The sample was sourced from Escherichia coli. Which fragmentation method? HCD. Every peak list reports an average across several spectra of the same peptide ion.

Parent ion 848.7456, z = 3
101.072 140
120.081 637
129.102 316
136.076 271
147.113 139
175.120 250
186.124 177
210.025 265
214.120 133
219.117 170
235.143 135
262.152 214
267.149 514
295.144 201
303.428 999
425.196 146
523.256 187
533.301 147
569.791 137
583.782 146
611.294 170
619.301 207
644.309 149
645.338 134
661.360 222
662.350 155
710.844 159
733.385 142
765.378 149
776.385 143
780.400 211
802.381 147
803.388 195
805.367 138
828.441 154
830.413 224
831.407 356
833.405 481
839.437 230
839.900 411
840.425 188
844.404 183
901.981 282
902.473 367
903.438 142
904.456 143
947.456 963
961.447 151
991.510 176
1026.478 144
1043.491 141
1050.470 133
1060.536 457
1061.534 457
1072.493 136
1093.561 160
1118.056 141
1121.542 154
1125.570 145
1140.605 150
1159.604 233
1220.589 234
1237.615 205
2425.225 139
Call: FFEVMKGDNVAM(+15.99)VINGDQGTISR
Confidence: weak, 60%
Not ruled out: FFEVMKGN(+0.98)NVAM(+15.99)VINGDQGTISR, very weak, 20%; FFEVM(+15.99)KGNN(+0.98)VAMVINGDQGTISR, very weak, 5%
Identified fragments for the first candidate: 101.072 Imm-Q, 120.081 Imm-F, 175.120 y1+, 186.124 KG internal, 214.120 NV internal, 262.152 y2+, 267.149 y5++, 295.144 b2+, 523.256 b4+, 533.301 y5+, 611.294 b11-NH3++, 661.360 y6+, 765.378 b6-NH3+, 776.385 y7+, 833.405 y8+, 844.404 y16-H2O++, 947.456 y9+, 1026.478 b19-NH3++, 1043.491 y10-NH3+, 1050.470 b9-H2O+, 1060.536 y10+, 1061.534 y10+ isotope, 1125.570 y21++, 1159.604 y11+, 1220.589 b11-H2O+